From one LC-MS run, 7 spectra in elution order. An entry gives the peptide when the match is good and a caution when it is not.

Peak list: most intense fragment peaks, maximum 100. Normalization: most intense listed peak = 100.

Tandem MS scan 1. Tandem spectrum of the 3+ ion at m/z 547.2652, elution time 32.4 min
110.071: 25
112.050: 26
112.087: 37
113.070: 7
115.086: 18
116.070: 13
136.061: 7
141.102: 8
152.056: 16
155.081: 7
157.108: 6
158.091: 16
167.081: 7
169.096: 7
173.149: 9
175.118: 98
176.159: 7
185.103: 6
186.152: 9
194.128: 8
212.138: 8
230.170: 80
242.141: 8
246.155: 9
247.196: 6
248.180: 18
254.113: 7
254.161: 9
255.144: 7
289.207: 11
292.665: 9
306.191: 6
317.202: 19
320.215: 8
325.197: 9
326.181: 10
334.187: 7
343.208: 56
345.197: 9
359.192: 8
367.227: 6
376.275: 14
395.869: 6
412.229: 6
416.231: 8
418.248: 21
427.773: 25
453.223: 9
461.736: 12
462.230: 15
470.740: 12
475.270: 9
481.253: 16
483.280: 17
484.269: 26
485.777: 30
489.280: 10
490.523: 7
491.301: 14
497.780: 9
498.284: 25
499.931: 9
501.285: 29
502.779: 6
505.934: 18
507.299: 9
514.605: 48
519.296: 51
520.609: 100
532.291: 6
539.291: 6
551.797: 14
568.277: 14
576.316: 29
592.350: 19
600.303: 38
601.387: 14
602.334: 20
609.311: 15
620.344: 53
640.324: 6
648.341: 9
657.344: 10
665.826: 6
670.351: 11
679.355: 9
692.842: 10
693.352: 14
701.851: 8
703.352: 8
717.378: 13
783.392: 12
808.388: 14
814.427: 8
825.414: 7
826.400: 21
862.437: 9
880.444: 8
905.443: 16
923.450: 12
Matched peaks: {"175.118": "y1 +R", "246.155": "y2 +A", "343.208": "y3 +P", "317.202": "b1 +[TMT6plex]-S", "418.248": "b2 +T", "519.296": "b3 +T", "620.344": "b4 +T", "485.777": "b7++ +PPR", "157.108": "y1-H2O", "158.091": "y1-NH3", "325.197": "y3-H2O", "326.181": "y3-NH3", "412.229": "y4-H3PO4", "825.414": "y7-H3PO4", "461.736": "y8-H3PO4++", "501.285": "b3-H2O", "602.334": "b4-H2O", "600.303": "b9-H3PO4++", "289.207": "a1", "491.301": "a3", "592.350": "a4", "514.605": "p-H3PO4+++", "112.087": "R-NH3 immonium", "230.170": "tag ion"}
Matches:
1. [TMT6plex]-STTTPPRC[Carbamidomethyl]S[Phospho]PAR | 99%

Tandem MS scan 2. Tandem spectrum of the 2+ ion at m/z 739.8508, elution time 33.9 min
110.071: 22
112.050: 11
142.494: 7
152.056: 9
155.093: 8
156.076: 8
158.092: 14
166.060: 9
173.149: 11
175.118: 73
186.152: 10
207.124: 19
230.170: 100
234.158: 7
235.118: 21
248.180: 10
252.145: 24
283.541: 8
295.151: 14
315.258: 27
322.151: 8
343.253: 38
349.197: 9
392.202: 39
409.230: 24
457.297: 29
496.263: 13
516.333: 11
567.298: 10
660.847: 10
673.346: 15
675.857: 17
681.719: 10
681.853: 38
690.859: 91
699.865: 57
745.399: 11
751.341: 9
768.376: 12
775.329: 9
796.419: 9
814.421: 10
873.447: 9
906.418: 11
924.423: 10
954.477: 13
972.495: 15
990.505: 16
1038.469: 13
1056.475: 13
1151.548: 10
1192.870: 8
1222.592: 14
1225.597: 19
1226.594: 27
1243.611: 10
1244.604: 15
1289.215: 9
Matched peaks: {"175.118": "y1 +R", "409.230": "y3 +PH", "496.263": "y4 +S", "567.298": "y5 +A", "768.376": "y7 +NS", "343.253": "b1 +[TMT6plex]-L", "457.297": "b2 +N", "158.092": "y1-NH3", "295.151": "y2-NH3", "392.202": "y3-NH3", "751.341": "y7-NH3", "924.423": "y9-H3PO4", "1038.469": "y10-H3PO4", "814.421": "b6-H3PO4", "972.495": "b8-H3PO4", "315.258": "a1", "516.333": "a3", "690.859": "p-H3PO4++", "207.124": "int. PH-CO", "235.118": "int. PH", "322.151": "int. SPH", "110.071": "H immonium", "230.170": "tag ion"}
Matches:
1. [TMT6plex]-LNSS[Phospho]NSASPHR | 55%
2. [TMT6plex]-LNS[Phospho]SNSASPHR | 35%
3. [TMT6plex]-LNSSNS[Phospho]ASPHR | 10%
Too few site-determining ions to place the modification firmly.

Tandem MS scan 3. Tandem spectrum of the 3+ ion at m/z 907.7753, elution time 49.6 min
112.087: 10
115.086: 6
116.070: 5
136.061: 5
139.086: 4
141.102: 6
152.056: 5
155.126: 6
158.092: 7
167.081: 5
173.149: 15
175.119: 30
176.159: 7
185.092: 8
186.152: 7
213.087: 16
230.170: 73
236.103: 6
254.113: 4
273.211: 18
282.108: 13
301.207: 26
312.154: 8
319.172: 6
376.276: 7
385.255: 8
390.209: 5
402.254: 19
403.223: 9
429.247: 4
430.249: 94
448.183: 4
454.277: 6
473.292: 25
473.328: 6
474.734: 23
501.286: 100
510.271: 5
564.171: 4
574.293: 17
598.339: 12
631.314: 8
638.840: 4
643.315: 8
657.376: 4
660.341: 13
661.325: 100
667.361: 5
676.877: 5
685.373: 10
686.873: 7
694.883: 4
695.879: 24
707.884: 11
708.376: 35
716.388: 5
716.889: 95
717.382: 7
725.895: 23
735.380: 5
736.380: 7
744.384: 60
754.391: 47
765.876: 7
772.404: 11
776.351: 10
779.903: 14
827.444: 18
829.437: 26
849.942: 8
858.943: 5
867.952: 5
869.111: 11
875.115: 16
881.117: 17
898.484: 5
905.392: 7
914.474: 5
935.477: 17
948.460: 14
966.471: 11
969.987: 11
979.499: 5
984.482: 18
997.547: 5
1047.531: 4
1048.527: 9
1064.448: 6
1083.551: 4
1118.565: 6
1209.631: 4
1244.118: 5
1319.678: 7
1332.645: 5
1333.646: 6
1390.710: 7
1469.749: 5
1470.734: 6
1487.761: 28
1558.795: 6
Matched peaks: {"175.119": "y1 +R", "319.172": "y3 +SG", "390.209": "y4 +A", "574.293": "y6 +PS", "661.325": "y7 +S", "776.351": "y8 +D", "905.392": "y9 +E", "1319.678": "y11 +GK[TMT6plex]", "660.341": "y11++", "1390.710": "y12 +A", "1487.761": "y13 +P", "744.384": "y13++", "1558.795": "y14 +A", "779.903": "y14++", "829.437": "y15++ +V", "935.477": "y17++ +PD", "301.207": "b1 +[TMT6plex]-A", "430.249": "b2 +E", "501.286": "b3 +A", "598.339": "b4 +P", "685.373": "b5 +S", "1064.448": "b8 +S[Phospho]PD", "158.092": "y1-NH3", "643.315": "y7-H2O", "1469.749": "y13-H2O", "1470.734": "y13-NH3", "735.380": "y13-H2O++", "969.987": "y18-H3PO4++", "667.361": "b5-H2O", "754.391": "b6-H3PO4", "966.471": "b8-H3PO4", "273.211": "a1", "402.254": "a2", "473.292": "a3", "657.376": "a5", "875.115": "p-H3PO4+++", "167.081": "int. PS-H2O", "185.092": "int. PS", "213.087": "int. PD", "312.154": "int. PDV", "564.171": "int. PSS[Phospho]PD", "827.444": "int. PAGK[TMT6plex]ED", "112.087": "R-NH3 immonium", "230.170": "tag ion"}
Matches:
1. [TMT6plex]-AEAPSS[Phospho]PDVAPAGK[TMT6plex]EDSPSASGR | 98%

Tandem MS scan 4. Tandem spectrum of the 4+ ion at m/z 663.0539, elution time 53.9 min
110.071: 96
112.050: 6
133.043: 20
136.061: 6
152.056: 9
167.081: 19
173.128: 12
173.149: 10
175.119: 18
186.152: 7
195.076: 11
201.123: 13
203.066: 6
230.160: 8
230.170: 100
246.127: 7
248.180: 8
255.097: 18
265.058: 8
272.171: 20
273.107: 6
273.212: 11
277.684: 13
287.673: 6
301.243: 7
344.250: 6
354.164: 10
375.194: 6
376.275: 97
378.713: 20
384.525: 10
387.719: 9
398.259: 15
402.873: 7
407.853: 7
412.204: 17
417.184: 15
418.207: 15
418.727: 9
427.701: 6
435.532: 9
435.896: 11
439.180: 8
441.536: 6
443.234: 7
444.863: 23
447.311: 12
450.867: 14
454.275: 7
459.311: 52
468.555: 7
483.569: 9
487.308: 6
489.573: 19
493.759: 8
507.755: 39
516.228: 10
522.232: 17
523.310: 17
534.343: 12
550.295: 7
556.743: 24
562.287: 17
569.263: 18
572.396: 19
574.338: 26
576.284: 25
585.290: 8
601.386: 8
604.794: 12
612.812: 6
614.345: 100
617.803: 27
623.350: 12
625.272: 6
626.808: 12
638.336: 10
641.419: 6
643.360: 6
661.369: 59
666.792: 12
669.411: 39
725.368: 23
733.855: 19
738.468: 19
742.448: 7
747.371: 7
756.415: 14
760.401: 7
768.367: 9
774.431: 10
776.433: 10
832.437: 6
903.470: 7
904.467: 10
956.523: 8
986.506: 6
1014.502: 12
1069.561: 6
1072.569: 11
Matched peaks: {"376.275": "y1 +K[TMT6plex]", "523.310": "y2 +M[Oxidation]", "638.336": "y3 +D", "725.368": "y4 +S", "427.701": "b5++", "556.743": "b7++ +EE", "625.272": "b8++ +H", "417.184": "b8+++", "450.867": "b9+++ +T", "522.232": "b11+++ +VD", "459.311": "y2-CH4SO", "574.338": "y3-CH4SO", "661.369": "y4-CH4SO", "277.684": "b3-H3PO4++", "756.415": "b5-H3PO4", "378.713": "b5-H3PO4++", "443.234": "b6-H3PO4++", "1014.502": "b7-H3PO4", "507.755": "b7-H3PO4++", "576.284": "b8-H3PO4++", "626.808": "b9-H3PO4++", "666.792": "b9-H2O++", "733.855": "b11-H3PO4++", "110.071": "H immonium", "133.043": "C(cam) immonium", "230.170": "tag ion"}
Matches:
1. [TMT6plex]-RVS[Phospho]SDEEHTVDSC[Carbamidomethyl]ISDM[Oxidation]K[TMT6plex] | 90%
2. [TMT6plex]-RVSS[Phospho]DEEHTVDSC[Carbamidomethyl]ISDM[Oxidation]K[TMT6plex] | 5%
Too few site-determining ions to place the modification firmly.

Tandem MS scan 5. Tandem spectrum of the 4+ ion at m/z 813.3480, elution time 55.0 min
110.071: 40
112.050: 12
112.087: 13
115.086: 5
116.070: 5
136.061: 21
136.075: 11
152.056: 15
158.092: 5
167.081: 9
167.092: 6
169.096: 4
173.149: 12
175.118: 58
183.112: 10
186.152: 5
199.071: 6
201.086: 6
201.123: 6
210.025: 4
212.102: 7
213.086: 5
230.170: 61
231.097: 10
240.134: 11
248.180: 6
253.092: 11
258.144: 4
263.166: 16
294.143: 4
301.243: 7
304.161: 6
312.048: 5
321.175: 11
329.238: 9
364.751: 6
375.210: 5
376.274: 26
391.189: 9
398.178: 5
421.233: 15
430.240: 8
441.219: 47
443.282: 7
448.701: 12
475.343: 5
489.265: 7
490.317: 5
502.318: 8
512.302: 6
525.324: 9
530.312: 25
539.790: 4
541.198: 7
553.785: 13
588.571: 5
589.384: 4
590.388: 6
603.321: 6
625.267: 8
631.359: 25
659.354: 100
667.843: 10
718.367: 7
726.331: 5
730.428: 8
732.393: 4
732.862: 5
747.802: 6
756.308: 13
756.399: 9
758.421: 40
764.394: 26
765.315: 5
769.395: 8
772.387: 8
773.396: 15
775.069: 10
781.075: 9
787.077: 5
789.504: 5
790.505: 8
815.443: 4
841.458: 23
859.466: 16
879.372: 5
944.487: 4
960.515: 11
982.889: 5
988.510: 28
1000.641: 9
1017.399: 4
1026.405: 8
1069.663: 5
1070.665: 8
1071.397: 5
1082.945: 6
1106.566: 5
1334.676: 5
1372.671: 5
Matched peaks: {"175.118": "y1 +R", "304.161": "y2 +E", "441.219": "y3 +H", "329.238": "b1 +[TMT6plex]-V", "443.282": "b3 +GG", "530.312": "b4 +S", "659.354": "b5 +E", "758.421": "b6 +V", "859.466": "b7 +T", "988.510": "b8 +E", "158.092": "y1-NH3", "625.267": "y5-H3PO4", "391.189": "y6-H3PO4++", "448.701": "y7-H3PO4++", "756.308": "y12-H3PO4++", "982.889": "y17-H3PO4++", "1026.405": "y18-H3PO4++", "1082.945": "y19-H3PO4++", "512.302": "b4-H2O", "841.458": "b7-H2O", "301.243": "a1", "502.318": "a4", "631.359": "a5", "730.428": "a6", "960.515": "a8", "183.112": "int. VT-H2O", "201.123": "int. VT", "213.086": "int. TE-H2O", "231.097": "int. TE", "240.134": "int. LSG-H2O", "253.092": "int. HD", "258.144": "int. LSG", "110.071": "H immonium", "112.087": "R-NH3 immonium", "136.075": "Y immonium", "230.170": "tag ion"}
Matches:
1. [TMT6plex]-VGGSEVTELSGSGHDSSYYDDRS[Phospho]DHER | 98%

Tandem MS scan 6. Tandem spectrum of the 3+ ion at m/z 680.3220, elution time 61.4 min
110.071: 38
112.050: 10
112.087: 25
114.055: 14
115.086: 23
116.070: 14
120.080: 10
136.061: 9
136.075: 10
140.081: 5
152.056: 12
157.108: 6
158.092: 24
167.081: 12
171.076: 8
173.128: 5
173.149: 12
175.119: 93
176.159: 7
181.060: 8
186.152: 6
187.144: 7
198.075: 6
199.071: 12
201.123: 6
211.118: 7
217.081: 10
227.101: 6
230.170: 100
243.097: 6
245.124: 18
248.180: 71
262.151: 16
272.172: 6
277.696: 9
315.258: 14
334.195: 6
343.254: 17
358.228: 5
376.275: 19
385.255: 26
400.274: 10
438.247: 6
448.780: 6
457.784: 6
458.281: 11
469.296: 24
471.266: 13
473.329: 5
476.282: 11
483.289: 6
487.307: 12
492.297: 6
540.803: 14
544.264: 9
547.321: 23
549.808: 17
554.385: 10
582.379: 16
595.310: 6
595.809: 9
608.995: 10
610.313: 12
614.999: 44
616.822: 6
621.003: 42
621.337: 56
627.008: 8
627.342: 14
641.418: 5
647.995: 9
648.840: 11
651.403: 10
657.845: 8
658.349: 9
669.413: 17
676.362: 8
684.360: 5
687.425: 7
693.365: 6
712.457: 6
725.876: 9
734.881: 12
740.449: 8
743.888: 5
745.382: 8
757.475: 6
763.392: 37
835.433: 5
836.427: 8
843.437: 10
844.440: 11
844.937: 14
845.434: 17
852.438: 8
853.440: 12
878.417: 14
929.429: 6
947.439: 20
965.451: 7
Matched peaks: {"175.119": "y1 +R", "262.151": "y2 +S", "476.282": "y4 +TI", "547.321": "y5 +A", "676.362": "y6 +E", "763.392": "y7 +S", "878.417": "y8 +D", "343.254": "b1 +[TMT6plex]-L", "400.274": "b2 +G", "487.307": "b3 +S", "157.108": "y1-H2O", "158.092": "y1-NH3", "245.124": "y2-NH3", "658.349": "y6-H2O", "745.382": "y7-H2O", "947.439": "y9-H3PO4", "469.296": "b3-H2O", "582.379": "b4-H2O", "669.413": "b5-H3PO4", "740.449": "b6-H3PO4", "448.780": "b7-H3PO4++", "315.258": "a1", "112.087": "R-NH3 immonium", "230.170": "tag ion"}
Matches:
1. [TMT6plex]-LGSLS[Phospho]ARS[Phospho]DSEATISR | 75%
2. [TMT6plex]-LGS[Phospho]LSARS[Phospho]DSEATISR | 15%
3. [TMT6plex]-LGSLSARS[Phospho]DS[Phospho]EATISR | 5%
Too few site-determining ions to place the modification firmly.

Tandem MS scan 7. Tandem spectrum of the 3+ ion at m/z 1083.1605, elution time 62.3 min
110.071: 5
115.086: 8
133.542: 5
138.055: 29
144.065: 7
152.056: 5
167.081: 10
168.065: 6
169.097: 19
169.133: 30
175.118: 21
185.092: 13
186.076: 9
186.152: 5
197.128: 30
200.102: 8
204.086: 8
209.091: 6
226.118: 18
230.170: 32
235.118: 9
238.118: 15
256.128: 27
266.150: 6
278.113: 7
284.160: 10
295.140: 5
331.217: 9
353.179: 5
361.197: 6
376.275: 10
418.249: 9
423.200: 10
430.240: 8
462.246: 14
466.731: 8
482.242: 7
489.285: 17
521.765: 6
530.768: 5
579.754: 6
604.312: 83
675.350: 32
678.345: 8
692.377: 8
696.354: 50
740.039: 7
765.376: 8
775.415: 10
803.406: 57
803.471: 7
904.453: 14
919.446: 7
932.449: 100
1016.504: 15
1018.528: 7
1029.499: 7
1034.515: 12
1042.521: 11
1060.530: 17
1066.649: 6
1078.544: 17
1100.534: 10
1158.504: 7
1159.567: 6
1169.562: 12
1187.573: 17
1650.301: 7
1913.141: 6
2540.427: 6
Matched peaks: {"175.118": "y1 +R", "361.197": "y2 +W", "462.246": "y3 +T", "696.354": "y5 +PH", "1158.504": "y9", "579.754": "y9++", "331.217": "b1 +[TMT6plex]-T", "418.249": "b2 +S", "489.285": "b3 +A", "604.312": "b4 +D", "675.350": "b5 +A", "803.406": "b6 +Q", "932.449": "b7 +E", "1029.499": "b8 +P", "1100.534": "b9 +A", "1187.573": "b10 +S", "678.345": "y5-H2O", "765.376": "y6-H3PO4", "482.242": "y8-H3PO4++", "1060.530": "y9-H3PO4", "530.768": "y9-H3PO4++", "1169.562": "b10-H2O", "775.415": "a6", "904.453": "a7", "1159.567": "a10", "167.081": "int. SP-H2O", "169.097": "int. PA", "169.133": "int. PV-CO", "185.092": "int. SP", "197.128": "int. PV", "200.102": "int. AQ", "226.118": "int. PQ", "235.118": "int. PH", "238.118": "int. PAS-H2O", "256.128": "int. PAS", "266.150": "int. SPV-H2O", "284.160": "int. SPV", "353.179": "int. PASP", "110.071": "H immonium", "230.170": "tag ion"}
Matches:
1. [TMT6plex]-TSADAQEPASPVVSPQQS[Phospho]PPTS[Phospho]PHTWR | 90%
2. [TMT6plex]-TSADAQEPASPVVS[Phospho]PQQSPPTS[Phospho]PHTWR | 5%
Too few site-determining ions to place the modification firmly.

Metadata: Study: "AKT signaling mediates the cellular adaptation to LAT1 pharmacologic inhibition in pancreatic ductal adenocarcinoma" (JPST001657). Source species: Homo sapiens. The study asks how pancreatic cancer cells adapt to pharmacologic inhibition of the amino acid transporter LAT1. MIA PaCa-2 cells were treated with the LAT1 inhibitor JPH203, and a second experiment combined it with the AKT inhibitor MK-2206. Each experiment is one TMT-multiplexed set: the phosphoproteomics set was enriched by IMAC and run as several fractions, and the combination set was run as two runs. Digested with trypsin. The mass spectrometer was Q Exactive.